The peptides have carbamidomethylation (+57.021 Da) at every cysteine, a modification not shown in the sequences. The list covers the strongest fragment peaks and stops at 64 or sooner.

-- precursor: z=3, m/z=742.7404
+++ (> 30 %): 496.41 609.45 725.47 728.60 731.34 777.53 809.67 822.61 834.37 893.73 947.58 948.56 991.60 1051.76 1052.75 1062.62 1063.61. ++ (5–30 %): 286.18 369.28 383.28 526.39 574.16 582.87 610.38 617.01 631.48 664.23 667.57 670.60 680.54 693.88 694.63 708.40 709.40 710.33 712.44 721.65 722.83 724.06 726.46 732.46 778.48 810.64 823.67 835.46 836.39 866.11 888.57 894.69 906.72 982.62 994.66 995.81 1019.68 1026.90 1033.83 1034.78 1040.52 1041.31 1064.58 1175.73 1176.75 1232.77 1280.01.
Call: [+43.0058]-MFARDIGIDLGTANVLIHVK (0.85)
Modified residues: carbamylation on the N-terminus
Calculated mass: 2225.1991 Da
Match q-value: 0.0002
Stretches of unproven order: F2-D5, N14-V15, H18-V19
What each peak is: 383.28 -> y3 | 496.41 -> y4 | 526.39 -> y10(2+) | 582.87 -> y11(2+) | 609.45 -> y5 | 610.38 -> y5 M+1 | 617.01 -> b11(2+) | 631.48 -> y12-H2O(2+) | 664.23 -> b5 | 667.57 -> b12(2+) | 693.88 -> b13-H2O(2+) | 725.47 -> y14(2+) | 777.53 -> b6 | 778.48 -> b6 M+1 | 809.67 -> b15(2+) | 822.61 -> y7 | 823.67 -> y7 M+1 | 834.37 -> b7 | 835.46 -> b7 M+1 | 866.11 -> b16(2+) | 893.73 -> y8 | 894.69 -> y8 M+1 | 947.58 -> b8 | 948.56 -> b8 M+1 | 994.66 -> y9 | 1026.90 -> y19(2+) | 1040.52 -> b19(2+) | 1051.76 -> y10 | 1052.75 -> y10 M+1 | 1062.62 -> b9 | 1063.61 -> b9 M+1 | 1175.73 -> b10 | 1176.75 -> b10 M+1 | 1232.77 -> b11

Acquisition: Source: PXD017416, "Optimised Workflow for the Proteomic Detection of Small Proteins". The sample was obtained from Bacillus subtilis subsp. subtilis str. 168. Cleaved with trypsin. Which fragmentation method? CID. Fragment masses are of low resolution, good to about 0.5 m/z.